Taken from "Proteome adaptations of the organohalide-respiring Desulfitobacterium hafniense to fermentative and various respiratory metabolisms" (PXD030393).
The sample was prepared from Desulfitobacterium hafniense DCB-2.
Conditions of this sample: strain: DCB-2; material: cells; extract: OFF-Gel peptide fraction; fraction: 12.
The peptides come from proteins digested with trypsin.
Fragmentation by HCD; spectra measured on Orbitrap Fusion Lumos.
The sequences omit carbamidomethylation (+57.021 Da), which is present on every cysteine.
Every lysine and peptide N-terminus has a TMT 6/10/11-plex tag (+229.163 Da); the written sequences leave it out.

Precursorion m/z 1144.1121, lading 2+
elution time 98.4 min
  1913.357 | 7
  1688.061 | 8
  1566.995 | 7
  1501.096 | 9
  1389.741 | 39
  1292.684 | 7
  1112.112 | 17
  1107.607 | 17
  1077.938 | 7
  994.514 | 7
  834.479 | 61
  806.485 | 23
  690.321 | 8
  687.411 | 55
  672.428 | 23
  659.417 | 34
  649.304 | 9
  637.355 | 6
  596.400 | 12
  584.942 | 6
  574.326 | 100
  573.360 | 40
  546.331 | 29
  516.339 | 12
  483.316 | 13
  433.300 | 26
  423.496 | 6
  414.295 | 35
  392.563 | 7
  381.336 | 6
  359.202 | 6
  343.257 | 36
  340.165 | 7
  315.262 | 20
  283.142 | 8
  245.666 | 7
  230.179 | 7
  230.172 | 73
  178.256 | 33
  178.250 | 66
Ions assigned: y2 +GK 433.300 | y4 +GM(ox) 637.355 | b1 +I 343.257 | b2 +A 414.295 | b3 +C 574.326 | b4 +I 687.411 | b5 +F 834.479 | y3-CH4SO 516.339 | y4-CH4SO 573.360 | y5-CH4SO 672.428 | y9-CH4SO 1107.607 | y11-CH4SO 1292.684 | y12-CH4SO 1389.741 | a1 315.262 | a3 546.331 | a4 659.417 | a5 806.485 | precursor-CH4SO++ 1112.112 | int. PGQ 283.142 | int. PGQG 340.165 | whole tag 230.172
Best match: IACIFPGQGSQYVGM(ox)GK
Assignment confidence: 0.90
Competing matches: none close
Mods: oxidation on M15
Calculated monoisotopic mass: 2286.1906 Da
Error: +8.3 ppm
Cleavages seen: 7 of 16
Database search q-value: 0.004